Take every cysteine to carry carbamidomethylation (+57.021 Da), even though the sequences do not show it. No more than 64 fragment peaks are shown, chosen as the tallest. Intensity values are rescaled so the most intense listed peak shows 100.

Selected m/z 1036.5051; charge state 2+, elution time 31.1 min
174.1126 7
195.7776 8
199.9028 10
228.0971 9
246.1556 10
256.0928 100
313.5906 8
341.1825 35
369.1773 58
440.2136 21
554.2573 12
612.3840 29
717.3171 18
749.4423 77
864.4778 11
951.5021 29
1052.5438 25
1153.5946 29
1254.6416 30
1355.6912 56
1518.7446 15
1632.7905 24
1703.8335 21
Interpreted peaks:
228.0971 a2
246.1556 y2
256.0928 b2
341.1825 a3
369.1773 b3
440.2136 b4
554.2573 b5
612.3840 y6
717.3171 b6
749.4423 y7
951.5021 y9
1052.5438 y10
1153.5946 y11
1254.6416 y12
1355.6912 y13
1518.7446 y14
1632.7905 y15
1703.8335 y16
Match: [Delta:H(2)C(2)]-NDIANYTTTTSDHGPVIAR
Match probability: 0.90
Competing matches: none close
Error: -0.7 ppm
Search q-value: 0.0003
Species: Flavobacterium johnsoniae
Stretches of unproven order: N1-D2, S11-D12, G14-I17, A18-R19

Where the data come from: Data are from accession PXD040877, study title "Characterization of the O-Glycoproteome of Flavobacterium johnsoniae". The material is from Flavobacterium johnsoniae UW101. Sample details: strain: UW101; extract: SDS-PAGE gel bands, trypsin digest. Peptides were produced with trypsin as the protease. Tandem mass spectra were obtained on Orbitrap Fusion Lumos.